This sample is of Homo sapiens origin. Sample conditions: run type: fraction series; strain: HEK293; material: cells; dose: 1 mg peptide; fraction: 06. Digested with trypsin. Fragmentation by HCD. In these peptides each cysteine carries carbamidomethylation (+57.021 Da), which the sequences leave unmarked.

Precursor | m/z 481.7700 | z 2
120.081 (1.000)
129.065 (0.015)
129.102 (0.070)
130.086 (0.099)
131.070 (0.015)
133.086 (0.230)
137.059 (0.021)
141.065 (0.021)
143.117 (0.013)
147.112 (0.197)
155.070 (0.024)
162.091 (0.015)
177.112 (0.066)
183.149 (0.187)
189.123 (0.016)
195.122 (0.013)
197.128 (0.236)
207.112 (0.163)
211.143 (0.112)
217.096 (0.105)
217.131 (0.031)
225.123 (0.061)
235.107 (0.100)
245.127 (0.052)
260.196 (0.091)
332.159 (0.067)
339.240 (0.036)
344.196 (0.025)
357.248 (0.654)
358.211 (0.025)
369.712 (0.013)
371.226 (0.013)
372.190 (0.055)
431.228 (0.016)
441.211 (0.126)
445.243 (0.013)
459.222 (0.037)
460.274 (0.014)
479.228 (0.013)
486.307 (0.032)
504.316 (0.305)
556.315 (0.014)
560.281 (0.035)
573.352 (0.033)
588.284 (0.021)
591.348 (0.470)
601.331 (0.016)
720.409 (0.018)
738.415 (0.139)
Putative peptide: (pyro)-QLFSFPIK
Conf.: almost certain
Formula: C49H71N9O11; Calculated monoisotopic mass: 961.5273 Da; Matched intensity: 89%; Source protein: CCR4-NOT transcription complex subunit 1 (CNOT1, A5YKK6); Observed mass: 961.525 Da; Stretches of unproven order: Q1-L2
Identified fragments:
120.081 (1.000) "F immonium"
129.065 (0.015) "?"
129.102 (0.070) "y1-H2O"
130.086 (0.099) "y1-NH3"
131.070 (0.015) "?"
133.086 (0.230) "?"
137.059 (0.021) "?"
141.065 (0.021) "?"
143.117 (0.013) "?"
147.112 (0.197) "y1"
155.070 (0.024) "?"
162.091 (0.015) "?"
177.112 (0.066) "?"
183.149 (0.187) "internal-PI-CO"
189.123 (0.016) "?"
195.122 (0.013) "?"
197.128 (0.236) "a2"
207.112 (0.163) "b2-H2O"
211.143 (0.112) "internal-PI"
217.096 (0.105) "internal-FS-H2O"
217.131 (0.031) "internal-FP-CO"
225.123 (0.061) "b2"
235.107 (0.100) "internal-FS"
245.127 (0.052) "internal-FP"
260.196 (0.091) "y2"
332.159 (0.067) "internal-SFP"
339.240 (0.036) "y3-H2O"
344.196 (0.025) "a3"
357.248 (0.654) "y3"
358.211 (0.025) "internal-FPI"
369.712 (0.013) "y6++"
371.226 (0.013) "?"
372.190 (0.055) "b3"
431.228 (0.016) "a4"
441.211 (0.126) "b4-H2O"
445.243 (0.013) "internal-SFPI"
459.222 (0.037) "b4"
460.274 (0.014) "?"
479.228 (0.013) "internal-FSFP"
486.307 (0.032) "y4-H2O"
504.316 (0.305) "y4"
556.315 (0.014) "?"
560.281 (0.035) "?"
573.352 (0.033) "?"
588.284 (0.021) "b5-H2O"
591.348 (0.470) "y5"
601.331 (0.016) "?"
720.409 (0.018) "y6-H2O"
738.415 (0.139) "y6"